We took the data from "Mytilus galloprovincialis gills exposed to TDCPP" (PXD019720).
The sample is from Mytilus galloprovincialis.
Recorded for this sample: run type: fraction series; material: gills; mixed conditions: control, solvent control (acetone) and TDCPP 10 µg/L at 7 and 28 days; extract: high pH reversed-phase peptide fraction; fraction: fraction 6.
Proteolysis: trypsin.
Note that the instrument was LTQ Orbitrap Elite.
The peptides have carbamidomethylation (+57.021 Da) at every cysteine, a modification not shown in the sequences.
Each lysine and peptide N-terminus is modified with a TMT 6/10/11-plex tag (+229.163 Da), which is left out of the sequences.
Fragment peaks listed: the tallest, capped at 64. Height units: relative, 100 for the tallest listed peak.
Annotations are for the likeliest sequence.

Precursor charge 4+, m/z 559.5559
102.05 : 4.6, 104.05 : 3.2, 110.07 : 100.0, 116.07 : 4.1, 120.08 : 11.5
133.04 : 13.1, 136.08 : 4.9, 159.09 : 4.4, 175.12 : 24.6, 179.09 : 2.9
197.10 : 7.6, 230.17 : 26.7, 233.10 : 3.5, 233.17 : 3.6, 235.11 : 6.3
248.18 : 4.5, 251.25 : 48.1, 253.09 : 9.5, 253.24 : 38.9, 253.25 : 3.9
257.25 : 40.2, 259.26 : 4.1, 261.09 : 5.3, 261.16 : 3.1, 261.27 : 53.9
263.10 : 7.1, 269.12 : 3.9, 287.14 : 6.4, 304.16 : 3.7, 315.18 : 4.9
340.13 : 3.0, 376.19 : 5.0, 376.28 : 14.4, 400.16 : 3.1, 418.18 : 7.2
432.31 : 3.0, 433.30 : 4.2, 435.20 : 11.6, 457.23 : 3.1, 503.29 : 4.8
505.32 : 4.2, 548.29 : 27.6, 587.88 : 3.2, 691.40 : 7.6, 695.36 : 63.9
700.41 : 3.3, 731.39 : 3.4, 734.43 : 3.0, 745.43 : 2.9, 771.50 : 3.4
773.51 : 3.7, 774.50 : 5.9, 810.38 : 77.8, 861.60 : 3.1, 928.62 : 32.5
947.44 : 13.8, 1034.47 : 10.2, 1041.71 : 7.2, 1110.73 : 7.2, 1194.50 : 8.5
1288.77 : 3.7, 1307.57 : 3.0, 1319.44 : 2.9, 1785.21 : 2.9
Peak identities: immonium H 110.07 | y6 810.38 | y5 695.36 | b4 928.62 | y4 548.29 | tag ion 230.17 | y1 175.12 | y7 947.44 | immonium C(cam) 133.04 | y3 435.20 | immonium F 120.08 | y8 1034.47 | HD internal 253.09 | y9 1194.50 | y3-NH3 418.18 | b5 1041.71 | DF internal 263.10 | y2-NH3 287.14 | DF-CO internal 235.11 | ME internal 261.09 | DFL internal 376.19 | immonium E 102.05 | y2 304.16 | b7 1288.77 | FL-CO internal 233.17 | ME-CO internal 233.10 | immonium M 104.05 | FL internal 261.16 | HDF internal 400.16 | SHD internal 340.13
Best candidate: KIVELCSHDFLMER
Estimated confidence: 0.99
Calculated mass: 2234.1957 Da
Bonds covered: 10 of 13
Source protein: Novel STAND NTPase 3 domain-containing protein (MGAL_10B011578, A0A8B6DXU5)
Precursor neutral mass: 2234.194 Da
Order not fixed by the main ion series: K1-E4